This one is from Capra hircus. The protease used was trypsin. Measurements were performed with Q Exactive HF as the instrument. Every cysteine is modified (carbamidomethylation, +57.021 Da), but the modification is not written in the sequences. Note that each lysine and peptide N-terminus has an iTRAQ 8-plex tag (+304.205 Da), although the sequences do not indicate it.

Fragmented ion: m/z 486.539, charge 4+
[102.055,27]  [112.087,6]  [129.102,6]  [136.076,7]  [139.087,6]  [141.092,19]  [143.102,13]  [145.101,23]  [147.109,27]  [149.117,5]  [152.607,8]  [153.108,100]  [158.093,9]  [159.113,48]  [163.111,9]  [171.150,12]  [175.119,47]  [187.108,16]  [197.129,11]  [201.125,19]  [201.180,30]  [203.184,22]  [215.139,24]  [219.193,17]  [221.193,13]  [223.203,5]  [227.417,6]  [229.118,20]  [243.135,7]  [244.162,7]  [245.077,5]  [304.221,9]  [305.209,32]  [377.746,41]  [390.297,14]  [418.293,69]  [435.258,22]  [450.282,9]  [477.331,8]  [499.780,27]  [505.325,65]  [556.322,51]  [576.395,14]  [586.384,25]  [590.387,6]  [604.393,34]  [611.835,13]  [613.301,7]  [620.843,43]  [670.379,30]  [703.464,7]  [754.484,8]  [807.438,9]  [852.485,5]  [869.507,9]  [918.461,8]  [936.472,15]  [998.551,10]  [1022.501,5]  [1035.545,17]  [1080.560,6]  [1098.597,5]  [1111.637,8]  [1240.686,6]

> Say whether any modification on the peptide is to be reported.
No modification to report.

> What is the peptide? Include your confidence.
ISVVELEDFKR
P(correct): 99%

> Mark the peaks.
102.06 imm. E, 112.09 imm. R-NH3, 158.09 y1-NH3, 159.11 SV-CO internal, 175.12 y1, 187.11 SV internal, 201.13 VE-CO internal, 215.14 EL-CO internal, 229.12 VE internal, 243.14 EL internal, 245.08 ED internal, 305.21 whole tag, 377.75 y3^2+, 390.30 a1, 418.29 b1, 435.26 y4^2+, 477.33 a2, 499.78 y5^2+, 505.33 b2, 556.32 y6^2+, 576.40 a3, 586.38 b3-H2O, 590.39 y2-NH3, 604.39 b3, 611.84 y7-H2O^2+, 620.84 y7^2+, 670.38 y8^2+, 703.46 b4, 754.48 y3, 852.49 y4-NH3, 869.51 y4, 998.55 y5, 1111.64 y6, 1240.69 y7

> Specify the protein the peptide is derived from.
Asporin (ASPN, A0A452ESI2), residues 243 to 253; it is shared, with other genes numbering 1.

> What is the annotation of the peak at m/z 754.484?
Peak at m/z 754.484, assigned y3: the last 3 residues (FKR), charge 1+.

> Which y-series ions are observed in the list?
y1, y3, y4, y5, y6, y7 and y8.